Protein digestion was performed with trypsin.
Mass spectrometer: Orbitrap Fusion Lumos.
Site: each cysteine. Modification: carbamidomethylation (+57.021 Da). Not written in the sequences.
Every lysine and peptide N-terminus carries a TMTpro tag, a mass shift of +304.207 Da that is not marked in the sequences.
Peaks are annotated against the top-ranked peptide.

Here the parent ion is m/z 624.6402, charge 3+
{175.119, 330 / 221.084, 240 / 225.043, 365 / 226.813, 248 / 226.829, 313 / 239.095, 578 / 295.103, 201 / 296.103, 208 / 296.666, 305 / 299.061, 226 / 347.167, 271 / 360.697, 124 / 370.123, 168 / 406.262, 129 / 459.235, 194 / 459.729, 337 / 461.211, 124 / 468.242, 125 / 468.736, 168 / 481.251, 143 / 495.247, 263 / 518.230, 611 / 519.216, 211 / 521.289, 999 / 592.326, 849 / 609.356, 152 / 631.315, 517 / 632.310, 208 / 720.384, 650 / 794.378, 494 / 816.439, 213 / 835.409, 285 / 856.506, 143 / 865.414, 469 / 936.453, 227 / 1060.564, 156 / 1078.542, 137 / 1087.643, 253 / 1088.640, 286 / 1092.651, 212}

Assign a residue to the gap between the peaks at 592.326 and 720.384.
Measured gap 128.058 versus residue mass 128.059: a match to glutamine (Q).

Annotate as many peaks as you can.
m/z 175.119: y1+
m/z 347.167: y3+
m/z 461.211: y4+
m/z 518.230: y5+
m/z 631.315: y6+
m/z 794.378: y7+
m/z 865.414: y8+
m/z 406.262: b1+
m/z 521.289: b2+
m/z 592.326: b3+
m/z 720.384: b4+
m/z 835.409: b5+
m/z 936.453: b6+
m/z 459.729: y9-H2O++

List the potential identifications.
  TDAQN(+0.98)TAAYIGNGDR (confidence 0.99)